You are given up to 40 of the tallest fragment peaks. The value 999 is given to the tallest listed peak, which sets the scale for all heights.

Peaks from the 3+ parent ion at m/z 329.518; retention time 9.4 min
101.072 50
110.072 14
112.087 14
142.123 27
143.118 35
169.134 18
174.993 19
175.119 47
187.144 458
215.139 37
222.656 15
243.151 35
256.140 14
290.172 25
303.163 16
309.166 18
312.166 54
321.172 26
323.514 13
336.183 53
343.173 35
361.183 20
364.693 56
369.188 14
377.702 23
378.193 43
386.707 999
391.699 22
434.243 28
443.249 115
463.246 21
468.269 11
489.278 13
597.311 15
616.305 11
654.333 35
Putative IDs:
#1 TITGERGPR, near certain, 99%
PTMs: none | Explained intensity: 82% | Taxon: Homo sapiens
Assigned peaks: y1 (175.119); y4 2+ (243.151); y6 2+ (336.183); y7 2+ (386.707); y8 2+ (443.249); b2 (215.139); y3-NH3 (312.166); y4-NH3 (468.269); y5-NH3 (597.311); y6-NH3 (654.333); y7-H2O 2+ (377.702); y7-NH3 2+ (378.193); y8-H2O 2+ (434.243); a2 (187.144); precursor-H2O 3+ (323.514); int GER (343.173); imm R-NH3 (112.087)

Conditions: The material is from Homo sapiens. Digestion: trypsin. Fragmented using HCD.